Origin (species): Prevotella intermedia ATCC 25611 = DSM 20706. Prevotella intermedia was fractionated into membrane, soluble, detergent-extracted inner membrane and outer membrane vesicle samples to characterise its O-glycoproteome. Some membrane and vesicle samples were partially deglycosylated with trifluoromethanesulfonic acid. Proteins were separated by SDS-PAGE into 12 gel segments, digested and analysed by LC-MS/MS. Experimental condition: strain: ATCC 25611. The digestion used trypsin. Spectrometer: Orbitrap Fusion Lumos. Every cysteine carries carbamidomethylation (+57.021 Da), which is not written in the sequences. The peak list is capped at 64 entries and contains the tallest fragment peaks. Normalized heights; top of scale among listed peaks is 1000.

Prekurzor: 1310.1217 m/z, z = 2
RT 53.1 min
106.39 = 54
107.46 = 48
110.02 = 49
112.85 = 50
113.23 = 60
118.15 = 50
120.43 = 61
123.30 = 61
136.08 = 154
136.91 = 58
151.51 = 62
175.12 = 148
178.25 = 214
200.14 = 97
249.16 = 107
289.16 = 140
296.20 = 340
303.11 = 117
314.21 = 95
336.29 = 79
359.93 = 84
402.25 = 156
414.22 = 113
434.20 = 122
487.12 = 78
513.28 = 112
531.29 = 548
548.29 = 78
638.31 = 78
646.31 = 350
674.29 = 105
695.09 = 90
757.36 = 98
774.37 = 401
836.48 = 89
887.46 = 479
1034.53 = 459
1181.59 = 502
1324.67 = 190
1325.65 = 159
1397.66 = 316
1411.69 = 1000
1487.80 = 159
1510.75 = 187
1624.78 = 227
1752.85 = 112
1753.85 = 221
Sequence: LSLYENM(+15.99)QNVSE(+14.02)FFLQDELNR [90%]
PTMs: oxidation on M7 and methylation on E12 | Elemental formula: C115H175N29O39S | Calculated mass: 2618.2323 Da | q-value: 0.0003 | Order not fixed by the main ion series: L1-L3, Y4-M7, S11-E12
Ions assigned:
106.39 = 54 [?]
107.46 = 48 [?]
110.02 = 49 [?]
112.85 = 50 [?]
113.23 = 60 [?]
118.15 = 50 [?]
120.43 = 61 [?]
123.30 = 61 [?]
136.08 = 154 [Imm-Y]
136.91 = 58 [?]
151.51 = 62 [?]
175.12 = 148 [y1]
178.25 = 214 [?]
200.14 = 97 [?]
249.16 = 107 [?]
289.16 = 140 [y2]
296.20 = 340 [b3-H2O]
303.11 = 117 [?]
314.21 = 95 [b3]
336.29 = 79 [?]
359.93 = 84 [?]
402.25 = 156 [y3]
414.22 = 113 [?]
434.20 = 122 [?]
487.12 = 78 [?]
513.28 = 112 [y4-H2O]
531.29 = 548 [y4]
548.29 = 78 [?]
638.31 = 78 [?]
646.31 = 350 [y5]
674.29 = 105 [?]
695.09 = 90 [?]
757.36 = 98 [?]
774.37 = 401 [y6]
836.48 = 89 [?]
887.46 = 479 [y7]
1034.53 = 459 [y8]
1181.59 = 502 [y9]
1324.67 = 190 [?]
1325.65 = 159 [?]
1397.66 = 316 [?]
1411.69 = 1000 [y11]
1487.80 = 159 [?]
1510.75 = 187 [y12]
1624.78 = 227 [y13]
1752.85 = 112 [y14]
1753.85 = 221 [y14 13C]